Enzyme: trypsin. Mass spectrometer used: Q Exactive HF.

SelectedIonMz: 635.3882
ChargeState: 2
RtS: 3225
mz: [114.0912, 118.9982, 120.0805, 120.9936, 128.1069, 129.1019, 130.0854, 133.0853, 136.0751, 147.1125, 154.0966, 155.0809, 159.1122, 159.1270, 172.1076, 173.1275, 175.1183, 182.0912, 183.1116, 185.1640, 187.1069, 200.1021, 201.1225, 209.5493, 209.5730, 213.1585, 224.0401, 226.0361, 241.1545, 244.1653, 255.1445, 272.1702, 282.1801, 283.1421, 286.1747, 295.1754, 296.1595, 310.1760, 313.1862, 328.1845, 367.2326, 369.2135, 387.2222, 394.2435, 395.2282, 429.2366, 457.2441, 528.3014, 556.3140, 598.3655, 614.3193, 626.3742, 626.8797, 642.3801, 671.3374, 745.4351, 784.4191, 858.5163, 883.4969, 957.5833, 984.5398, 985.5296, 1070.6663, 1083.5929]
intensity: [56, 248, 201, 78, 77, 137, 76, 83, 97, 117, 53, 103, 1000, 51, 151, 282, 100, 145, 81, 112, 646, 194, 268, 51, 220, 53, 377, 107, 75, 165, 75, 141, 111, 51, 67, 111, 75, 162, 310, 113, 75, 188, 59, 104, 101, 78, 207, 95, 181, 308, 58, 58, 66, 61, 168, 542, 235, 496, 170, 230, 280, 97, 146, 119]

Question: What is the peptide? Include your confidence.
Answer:
1. QALVIFGGLVPR 99%

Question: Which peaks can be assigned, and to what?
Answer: 175.1183 y1; 272.1702 y2; 598.3655 y6; 745.4351 y7; 858.5163 y8; 957.5833 y9; 1070.6663 y10; 200.1021 b2; 313.1862 b3; 255.1445 y2-NH3; 182.0912 b2-H2O; 295.1754 b3-H2O; 296.1595 b3-NH3; 394.2435 b4-H2O; 395.2282 b4-NH3; 172.1076 a2; 626.3742 parent-H2O++; 367.2326 internal-GLVP; 120.0805 immonium F; 626.8797 parent-H2O++ isotope
Likely co-fragmented peptide: SVVTVIDVFYK [z=2] - 147.1125 y1; 187.1069 b2; 286.1747 b3; 310.1760 y2; 387.2222 b4; 457.2441 y3; 556.3140 y4; 671.3374 y5; 784.4191 y6; 984.5398 y8